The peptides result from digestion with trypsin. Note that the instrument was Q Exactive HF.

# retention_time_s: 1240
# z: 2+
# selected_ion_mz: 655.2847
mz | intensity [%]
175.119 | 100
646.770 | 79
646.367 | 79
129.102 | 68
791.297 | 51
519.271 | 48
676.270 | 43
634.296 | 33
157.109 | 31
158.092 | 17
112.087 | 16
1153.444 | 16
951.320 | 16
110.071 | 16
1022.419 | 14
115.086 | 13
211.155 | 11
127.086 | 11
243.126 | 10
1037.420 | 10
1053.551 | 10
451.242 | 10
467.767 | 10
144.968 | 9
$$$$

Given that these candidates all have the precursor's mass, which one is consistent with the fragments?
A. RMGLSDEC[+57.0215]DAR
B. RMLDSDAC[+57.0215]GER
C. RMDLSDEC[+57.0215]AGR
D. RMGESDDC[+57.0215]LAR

Candidate D.

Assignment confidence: 0.99
What each peak is:
m/z 112.087: imm(R-NH3)
m/z 157.109: y1-H2O
m/z 158.092: y1-NH3
m/z 175.119: y1
m/z 519.271: y4
m/z 634.296: y5
m/z 646.770: p-NH3(2+)
m/z 676.270: b6
m/z 791.297: b7
m/z 951.320: b8
m/z 1022.419: y9